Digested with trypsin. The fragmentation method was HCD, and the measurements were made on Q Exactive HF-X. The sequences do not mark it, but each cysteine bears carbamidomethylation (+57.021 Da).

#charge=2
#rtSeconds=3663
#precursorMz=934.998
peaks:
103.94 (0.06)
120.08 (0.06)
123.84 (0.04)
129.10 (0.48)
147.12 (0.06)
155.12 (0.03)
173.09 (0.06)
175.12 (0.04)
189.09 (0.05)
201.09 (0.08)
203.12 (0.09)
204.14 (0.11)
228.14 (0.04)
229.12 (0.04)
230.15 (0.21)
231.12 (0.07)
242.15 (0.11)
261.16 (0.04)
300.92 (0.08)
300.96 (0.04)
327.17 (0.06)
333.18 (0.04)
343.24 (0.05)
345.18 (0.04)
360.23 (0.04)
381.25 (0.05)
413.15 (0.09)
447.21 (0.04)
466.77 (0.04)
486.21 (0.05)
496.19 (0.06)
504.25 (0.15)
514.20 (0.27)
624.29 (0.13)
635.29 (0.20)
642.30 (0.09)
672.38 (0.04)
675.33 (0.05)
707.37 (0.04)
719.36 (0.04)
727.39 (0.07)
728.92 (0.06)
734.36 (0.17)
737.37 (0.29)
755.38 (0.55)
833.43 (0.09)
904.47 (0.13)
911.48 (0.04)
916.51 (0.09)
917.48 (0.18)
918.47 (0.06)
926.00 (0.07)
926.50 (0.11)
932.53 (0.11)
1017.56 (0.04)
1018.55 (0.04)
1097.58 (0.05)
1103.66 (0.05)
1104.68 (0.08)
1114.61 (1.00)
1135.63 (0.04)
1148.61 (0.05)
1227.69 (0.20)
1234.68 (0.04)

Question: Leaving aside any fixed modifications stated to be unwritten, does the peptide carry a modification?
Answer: Yes, it carries cyclisation to pyroglutamate on the N-terminus.

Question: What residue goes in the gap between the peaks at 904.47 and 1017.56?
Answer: They sit 113.09 apart, and that matches leucine or isoleucine (L/I) (residue mass 113.08).

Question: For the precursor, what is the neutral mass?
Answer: The m/z less the proton mass (1.00728), all multiplied by 2, is 1867.981 Da.

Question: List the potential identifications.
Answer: {"[Gln->pyro-Glu]-QWDTKLPIAVVMGNEGK": "99%"}

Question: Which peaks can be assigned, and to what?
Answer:
129.10  y1-H2O+
147.12  y1+
203.12  int. VM-CO
204.14  y2+
230.15  int. TK
231.12  int. VM
327.17  int. DTK-H2O
333.18  y3+
343.24  int. TKL
345.18  int. DTK
381.25  int. PIAV
413.15  b3+
486.21  a4+
496.19  b4-H2O+
504.25  y5+
514.20  b4+
624.29  b5-H2O+
635.29  y6+
642.30  b5+
727.39  a6+
728.92  y14++
734.36  y7+
737.37  b6-H2O+
755.38  b6+
833.43  y8+
904.47  y9+
926.00  prec-H2O++
926.50  prec-H2O++ M+1
1017.56  y10+
1018.55  b9-H2O+
1097.58  y11-NH3+
1114.61  y11+
1135.63  b10+
1227.69  y12+